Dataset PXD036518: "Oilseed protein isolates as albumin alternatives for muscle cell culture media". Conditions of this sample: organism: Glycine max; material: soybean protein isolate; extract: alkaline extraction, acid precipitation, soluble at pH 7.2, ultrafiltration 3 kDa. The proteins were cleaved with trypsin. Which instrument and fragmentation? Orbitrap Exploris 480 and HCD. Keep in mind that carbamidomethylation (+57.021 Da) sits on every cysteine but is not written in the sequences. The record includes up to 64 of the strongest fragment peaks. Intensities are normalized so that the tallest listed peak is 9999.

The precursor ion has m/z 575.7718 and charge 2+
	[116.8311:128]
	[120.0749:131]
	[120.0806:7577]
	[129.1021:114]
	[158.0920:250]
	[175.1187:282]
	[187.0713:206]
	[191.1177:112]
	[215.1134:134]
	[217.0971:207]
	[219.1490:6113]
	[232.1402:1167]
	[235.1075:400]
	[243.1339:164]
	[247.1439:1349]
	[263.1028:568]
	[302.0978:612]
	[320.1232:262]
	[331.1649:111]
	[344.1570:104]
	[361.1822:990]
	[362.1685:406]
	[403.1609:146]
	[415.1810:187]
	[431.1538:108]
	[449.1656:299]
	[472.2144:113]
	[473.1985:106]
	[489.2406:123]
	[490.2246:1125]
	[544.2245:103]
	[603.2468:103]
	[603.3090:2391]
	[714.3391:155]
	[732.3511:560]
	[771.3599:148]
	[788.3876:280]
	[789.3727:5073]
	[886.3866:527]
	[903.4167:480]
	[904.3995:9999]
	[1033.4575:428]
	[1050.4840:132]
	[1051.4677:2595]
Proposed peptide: VFDGELQ[+0.9840]EGR [0.98]
Elemental formula: C49H75N13O19 | Precursor mass error: -1.0 ppm | Matched intensity: 95% | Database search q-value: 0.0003 | From protein: Glycinin G1 (GY1, P04776) | Location: 401-410 | Precursor neutral mass: 1149.529 Da | Order not fixed by the main ion series: none
Marked peaks: 904.3995 (y8), 120.0806 (F immonium), 219.1490 (a2), 789.3727 (y7), 1051.4677 (y9), 603.3090 (y5), 247.1439 (b2), 232.1402 (y2), 490.2246 (y4), 361.1822 (y3), 302.0978 (internal-DGE), 263.1028 (internal-FD), 732.3511 (y6), 886.3866 (y8-H2O), 1033.4575 (y9-H2O), 362.1685 (b3), 235.1075 (internal-FD-CO), 449.1656 (internal-FDGE), 175.1187 (y1), 320.1232 (internal-FDG), 158.0920 (y1-NH3), 187.0713 (internal-GE), 415.1810 (internal-DGEL), 243.1339 (internal-EL), 714.3391 (y6-H2O), 771.3599 (y7-H2O), 215.1134 (y2-NH3), 472.2144 (y4-H2O), 473.1985 (y4-NH3), 344.1570 (b3-H2O)